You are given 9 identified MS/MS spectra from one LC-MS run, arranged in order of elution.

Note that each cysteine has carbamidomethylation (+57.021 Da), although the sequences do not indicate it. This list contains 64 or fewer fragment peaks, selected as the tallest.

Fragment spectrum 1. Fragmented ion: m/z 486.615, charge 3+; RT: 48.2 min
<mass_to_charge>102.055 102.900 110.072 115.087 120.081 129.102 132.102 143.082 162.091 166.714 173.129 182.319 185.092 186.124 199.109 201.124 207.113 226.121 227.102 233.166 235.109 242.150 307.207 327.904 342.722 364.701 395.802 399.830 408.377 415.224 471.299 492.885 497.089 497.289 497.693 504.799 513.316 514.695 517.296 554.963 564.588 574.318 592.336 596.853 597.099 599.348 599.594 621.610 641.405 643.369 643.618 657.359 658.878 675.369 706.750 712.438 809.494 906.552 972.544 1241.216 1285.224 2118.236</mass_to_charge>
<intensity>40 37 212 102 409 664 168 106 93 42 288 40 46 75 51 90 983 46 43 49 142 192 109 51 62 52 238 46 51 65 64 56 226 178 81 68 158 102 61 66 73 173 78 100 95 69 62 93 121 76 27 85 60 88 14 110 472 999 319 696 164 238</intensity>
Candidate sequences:
#1 LQKSLAAATGKQEL, probability 0.90
Fragment ions: 102.055 is imm. E; 132.102 is y_1; 242.150 is b_2; 364.701 is y_7-H2O^2; 517.296 is y_4; 574.318 is y_5; 599.348 is b_12^2; 641.405 is b_6; 657.359 is y_6-H2O; 675.369 is y_6; 712.438 is b_7

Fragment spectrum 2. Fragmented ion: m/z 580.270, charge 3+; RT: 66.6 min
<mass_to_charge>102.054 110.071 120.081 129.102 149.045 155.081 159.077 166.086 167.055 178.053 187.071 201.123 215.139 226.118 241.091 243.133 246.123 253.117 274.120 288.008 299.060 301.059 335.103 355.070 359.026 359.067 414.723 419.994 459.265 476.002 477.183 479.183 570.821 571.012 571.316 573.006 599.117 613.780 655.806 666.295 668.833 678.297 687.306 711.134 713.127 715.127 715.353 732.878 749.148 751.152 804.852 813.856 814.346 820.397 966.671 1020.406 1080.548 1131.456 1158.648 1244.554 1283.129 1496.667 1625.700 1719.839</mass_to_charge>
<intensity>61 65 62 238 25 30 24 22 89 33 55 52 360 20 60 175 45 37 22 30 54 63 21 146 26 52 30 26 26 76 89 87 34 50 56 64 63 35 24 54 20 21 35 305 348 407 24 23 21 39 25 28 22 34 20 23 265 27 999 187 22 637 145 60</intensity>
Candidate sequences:
#1 LEGEDDPDRSMKLSF, probability 0.99
Fragment ions: 102.054 is imm. E; 120.081 is imm. F; 166.086 is y_1; 215.139 is a_2; 243.133 is b_2; 253.117 is y_2; 655.806 is y_11^2; 678.297 is b_12-H2O^2; 687.306 is b_12^2; 715.353 is internal PDRSMK; 804.852 is y_14-NH3^2; 1080.548 is y_9; 1496.667 is y_13; 1625.700 is y_14

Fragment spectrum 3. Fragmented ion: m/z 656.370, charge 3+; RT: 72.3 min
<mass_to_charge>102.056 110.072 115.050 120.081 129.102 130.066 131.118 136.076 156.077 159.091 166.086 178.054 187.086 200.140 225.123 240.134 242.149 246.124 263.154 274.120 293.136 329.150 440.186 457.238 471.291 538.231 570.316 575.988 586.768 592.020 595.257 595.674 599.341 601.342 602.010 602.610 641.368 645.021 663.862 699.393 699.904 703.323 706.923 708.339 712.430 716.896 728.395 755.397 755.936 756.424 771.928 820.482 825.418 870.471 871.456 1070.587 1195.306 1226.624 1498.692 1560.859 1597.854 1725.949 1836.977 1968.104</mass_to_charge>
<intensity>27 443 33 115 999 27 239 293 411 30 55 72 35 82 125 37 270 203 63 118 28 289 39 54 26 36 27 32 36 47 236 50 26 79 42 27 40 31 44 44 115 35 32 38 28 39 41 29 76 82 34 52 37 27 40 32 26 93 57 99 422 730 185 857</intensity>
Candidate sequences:
#1 LQKSLAAATGKQELAKYF, probability 0.90
Fragment ions: 102.056 is imm. E; 120.081 is imm. F; 136.076 is imm. Y; 166.086 is y_1; 225.123 is b_2-NH3; 242.149 is b_2; 329.150 is y_2; 457.238 is y_3; 575.988 is y_16^3; 599.341 is b_12^2; 641.368 is y_5; 663.862 is b_13^2; 712.430 is b_7; 755.936 is b_15^2; 1597.854 is y_15; 1725.949 is y_16; 1836.977 is y_17-NH3

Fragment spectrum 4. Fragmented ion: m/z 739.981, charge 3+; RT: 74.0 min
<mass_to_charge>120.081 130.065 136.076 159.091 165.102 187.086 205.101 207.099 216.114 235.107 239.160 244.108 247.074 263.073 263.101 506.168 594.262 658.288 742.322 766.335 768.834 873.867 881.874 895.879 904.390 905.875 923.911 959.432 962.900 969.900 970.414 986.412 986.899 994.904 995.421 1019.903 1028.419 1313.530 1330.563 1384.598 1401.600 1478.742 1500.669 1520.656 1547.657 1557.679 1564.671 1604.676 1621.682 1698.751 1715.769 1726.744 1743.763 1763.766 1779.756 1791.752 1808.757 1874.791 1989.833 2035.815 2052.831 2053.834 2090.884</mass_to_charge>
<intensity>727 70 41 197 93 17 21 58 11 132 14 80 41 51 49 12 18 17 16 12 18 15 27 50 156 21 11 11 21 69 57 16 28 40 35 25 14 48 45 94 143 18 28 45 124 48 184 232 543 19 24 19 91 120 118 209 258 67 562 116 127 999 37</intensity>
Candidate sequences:
#1 QRPRM(ox)EEEEEAYGWMDF-(amid), probability 0.85
Fragment ions: 120.081 is imm. F; 136.076 is imm. Y; 159.091 is imm. W; 165.102 is y_1; 216.114 is internal GW-CO; 235.107 is internal AY; 244.108 is internal GW; 247.074 is internal MD; 895.879 is b_14-NH3^2; 904.390 is b_14^2; 969.900 is b_15^2; 1313.530 is b_10-NH3; 1330.563 is b_10; 1401.600 is b_11; 1500.669 is b_12-CH4SO; 1547.657 is b_12-NH3; 1557.679 is b_13-CH4SO; 1564.671 is b_12; 1604.676 is b_13-NH3; 1621.682 is b_13; 1743.763 is b_14-CH4SO; 1989.833 is b_16-CH4SO; 2035.815 is b_16-H2O; 2053.834 is b_16

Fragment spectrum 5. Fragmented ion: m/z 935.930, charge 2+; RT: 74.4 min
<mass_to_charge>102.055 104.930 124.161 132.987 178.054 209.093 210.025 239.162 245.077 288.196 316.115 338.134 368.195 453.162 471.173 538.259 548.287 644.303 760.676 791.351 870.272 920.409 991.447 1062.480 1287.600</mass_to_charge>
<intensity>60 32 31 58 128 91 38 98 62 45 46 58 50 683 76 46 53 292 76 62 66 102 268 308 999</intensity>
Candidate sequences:
#1 EPEDLPQAAEQDEMRL, probability 0.90
Fragment ions: 102.055 is a_1; 209.093 is b_2-H2O; 245.077 is internal ED; 338.134 is b_3-H2O; 368.195 is internal PQAA; 453.162 is b_4-H2O; 471.173 is b_4; 548.287 is y_4; 644.303 is y_11^2; 791.351 is b_7-H2O; 920.409 is y_7; 991.447 is y_8; 1062.480 is y_9; 1287.600 is y_11

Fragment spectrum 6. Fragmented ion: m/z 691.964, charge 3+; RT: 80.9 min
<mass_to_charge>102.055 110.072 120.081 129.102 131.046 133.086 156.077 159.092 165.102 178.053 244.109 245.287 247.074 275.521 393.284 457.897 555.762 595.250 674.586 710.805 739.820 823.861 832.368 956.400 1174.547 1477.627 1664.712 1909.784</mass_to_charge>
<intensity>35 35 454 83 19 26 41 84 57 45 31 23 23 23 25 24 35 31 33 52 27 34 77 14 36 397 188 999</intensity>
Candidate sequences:
#1 RPRMEEEEEAYGWMDF-(amid), probability 0.90
Fragment ions: 102.055 is imm. E; 120.081 is imm. F; 159.092 is imm. W; 165.102 is y_1; 244.109 is internal GW; 247.074 is internal MD; 710.805 is b_11^2; 823.861 is b_13-NH3^2; 832.368 is b_13^2; 1477.627 is b_12; 1909.784 is b_15

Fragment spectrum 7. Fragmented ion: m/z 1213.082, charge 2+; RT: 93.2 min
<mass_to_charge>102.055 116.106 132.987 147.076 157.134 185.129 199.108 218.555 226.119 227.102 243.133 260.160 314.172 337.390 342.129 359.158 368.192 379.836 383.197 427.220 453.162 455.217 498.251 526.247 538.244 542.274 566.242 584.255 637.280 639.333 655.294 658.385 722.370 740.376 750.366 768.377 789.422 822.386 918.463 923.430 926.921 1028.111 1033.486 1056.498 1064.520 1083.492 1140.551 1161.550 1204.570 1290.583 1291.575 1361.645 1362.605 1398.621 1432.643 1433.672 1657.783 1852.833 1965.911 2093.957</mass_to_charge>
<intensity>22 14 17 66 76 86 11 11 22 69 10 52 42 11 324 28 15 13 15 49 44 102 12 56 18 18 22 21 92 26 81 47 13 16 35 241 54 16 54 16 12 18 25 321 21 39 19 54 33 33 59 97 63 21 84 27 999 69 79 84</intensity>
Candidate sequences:
#1 ALEPEDLPQAAEQDEMRLELQ, probability 0.99
Fragment ions: 102.055 is imm. E; 147.076 is y_1; 157.134 is a_2; 185.129 is b_2; 199.108 is internal EP-CO; 226.119 is internal PQ; 227.102 is internal EP; 243.133 is y_2-NH3; 260.160 is y_2; 314.172 is b_3; 342.129 is internal PED; 368.192 is internal PQAA; 637.280 is b_6-H2O; 655.294 is b_6; 658.385 is y_5; 750.366 is b_7-H2O; 768.377 is b_7; 789.422 is y_6; 918.463 is y_7; 1033.486 is y_8; 1056.498 is y_18^2; 1064.520 is b_10; 1083.492 is b_19^2; 1161.550 is y_9; 1204.570 is parent-NH3^2; 1290.583 is y_10; 1361.645 is y_11; 1657.783 is y_14; 2093.957 is y_18-H2O

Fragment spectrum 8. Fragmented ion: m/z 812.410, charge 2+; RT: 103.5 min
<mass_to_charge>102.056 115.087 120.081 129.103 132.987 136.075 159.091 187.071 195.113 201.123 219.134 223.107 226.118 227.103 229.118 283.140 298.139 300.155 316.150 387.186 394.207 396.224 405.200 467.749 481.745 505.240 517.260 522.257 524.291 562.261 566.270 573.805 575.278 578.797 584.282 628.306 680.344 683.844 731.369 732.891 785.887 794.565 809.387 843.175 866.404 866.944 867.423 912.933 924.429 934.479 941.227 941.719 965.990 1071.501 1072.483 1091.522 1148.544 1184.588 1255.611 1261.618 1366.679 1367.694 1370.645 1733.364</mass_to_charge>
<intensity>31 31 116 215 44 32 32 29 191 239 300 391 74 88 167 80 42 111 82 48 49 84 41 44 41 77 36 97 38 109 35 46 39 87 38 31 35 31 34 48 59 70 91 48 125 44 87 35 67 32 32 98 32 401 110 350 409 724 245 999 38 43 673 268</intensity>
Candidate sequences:
#1 KEEISLSTMELSGTV, probability 0.99
Fragment ions: 102.056 is imm. E; 201.123 is y_2-H2O; 219.134 is y_2; 387.186 is b_3; 394.207 is b_7^2; 566.270 is b_10-NH3^2; 924.429 is y_9; 1148.544 is b_10; 1261.618 is b_11; 1366.679 is y_13; 1367.694 is y_13 isotope

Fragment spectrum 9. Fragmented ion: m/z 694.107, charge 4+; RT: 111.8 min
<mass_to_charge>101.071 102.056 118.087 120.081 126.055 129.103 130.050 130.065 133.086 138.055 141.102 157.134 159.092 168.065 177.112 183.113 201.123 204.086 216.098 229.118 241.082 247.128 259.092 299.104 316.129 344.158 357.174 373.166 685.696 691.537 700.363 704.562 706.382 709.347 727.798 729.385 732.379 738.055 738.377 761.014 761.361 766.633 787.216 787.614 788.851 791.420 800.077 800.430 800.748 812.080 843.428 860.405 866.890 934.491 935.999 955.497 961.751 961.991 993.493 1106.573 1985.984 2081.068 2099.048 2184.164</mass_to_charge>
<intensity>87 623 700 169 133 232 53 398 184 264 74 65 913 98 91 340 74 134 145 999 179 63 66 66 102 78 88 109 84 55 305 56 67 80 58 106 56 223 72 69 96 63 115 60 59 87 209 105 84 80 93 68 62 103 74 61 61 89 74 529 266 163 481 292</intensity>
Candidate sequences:
#1 SGAQYQQHGRALGKFLQDILWEEV, probability 0.90
Fragment ions: 101.071 is imm. Q; 102.056 is imm. E; 118.087 is y_1; 120.081 is imm. F; 159.092 is imm. W; 216.098 is b_3; 229.118 is y_2-H2O; 241.082 is internal EE-H2O; 247.128 is y_2; 259.092 is internal EE; 316.129 is internal WE; 344.158 is b_4; 357.174 is internal LQD; 700.363 is b_19^3; 738.055 is b_20^3; 800.077 is b_21^3; 935.999 is b_17^2; 993.493 is b_18^2; 1106.573 is b_20^2; 1985.984 is b_18; 2081.068 is b_19-H2O; 2099.048 is b_19

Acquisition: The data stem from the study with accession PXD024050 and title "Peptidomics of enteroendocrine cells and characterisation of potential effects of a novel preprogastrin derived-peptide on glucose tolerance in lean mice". Sample source (organism): Mus musculus. No protease was used to prepare these peptides. Instrument for these spectra: Q Exactive.